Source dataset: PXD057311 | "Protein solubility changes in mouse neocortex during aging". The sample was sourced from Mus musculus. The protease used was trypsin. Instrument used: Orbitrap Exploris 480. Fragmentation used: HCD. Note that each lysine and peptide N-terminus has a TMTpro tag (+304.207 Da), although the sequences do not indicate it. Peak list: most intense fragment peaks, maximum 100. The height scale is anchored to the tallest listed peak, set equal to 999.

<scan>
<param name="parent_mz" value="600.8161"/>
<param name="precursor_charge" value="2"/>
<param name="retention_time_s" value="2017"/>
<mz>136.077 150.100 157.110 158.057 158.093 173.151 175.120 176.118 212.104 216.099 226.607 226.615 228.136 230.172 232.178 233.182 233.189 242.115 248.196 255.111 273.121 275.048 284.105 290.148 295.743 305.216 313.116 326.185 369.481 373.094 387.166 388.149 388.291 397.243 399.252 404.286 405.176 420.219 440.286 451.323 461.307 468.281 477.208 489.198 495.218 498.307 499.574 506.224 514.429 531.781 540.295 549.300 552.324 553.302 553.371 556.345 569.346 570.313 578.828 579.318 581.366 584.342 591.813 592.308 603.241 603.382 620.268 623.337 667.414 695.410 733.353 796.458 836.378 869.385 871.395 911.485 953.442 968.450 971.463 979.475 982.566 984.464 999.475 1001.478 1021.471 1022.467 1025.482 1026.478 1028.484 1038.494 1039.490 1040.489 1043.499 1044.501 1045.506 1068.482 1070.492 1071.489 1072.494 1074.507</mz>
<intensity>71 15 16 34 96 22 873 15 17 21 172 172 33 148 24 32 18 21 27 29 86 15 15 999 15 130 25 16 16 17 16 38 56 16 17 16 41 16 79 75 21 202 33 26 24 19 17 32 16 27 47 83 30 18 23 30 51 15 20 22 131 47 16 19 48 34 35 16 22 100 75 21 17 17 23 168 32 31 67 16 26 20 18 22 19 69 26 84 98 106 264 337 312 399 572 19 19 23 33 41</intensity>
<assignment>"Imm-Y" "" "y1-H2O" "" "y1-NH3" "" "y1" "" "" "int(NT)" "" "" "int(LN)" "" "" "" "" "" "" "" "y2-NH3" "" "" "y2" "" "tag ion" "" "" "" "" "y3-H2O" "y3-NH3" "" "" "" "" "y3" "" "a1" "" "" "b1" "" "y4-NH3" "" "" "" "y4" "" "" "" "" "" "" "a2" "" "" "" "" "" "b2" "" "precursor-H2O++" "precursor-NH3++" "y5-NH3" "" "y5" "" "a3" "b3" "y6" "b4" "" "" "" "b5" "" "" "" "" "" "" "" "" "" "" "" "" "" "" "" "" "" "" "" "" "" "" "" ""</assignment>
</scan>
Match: YLNTDDR
ID confidence: confident, 99%
Formula: C45[13C]7H82N12[15N]2O18 | Monoisotopic mass: 1199.6107 Da | Precursor mass error: +5.8 ppm | Backbone bonds with an ion: 6 of 6 | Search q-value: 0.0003 | Neutral mass: 1199.618 Da | Residues whose order the peaks leave open: none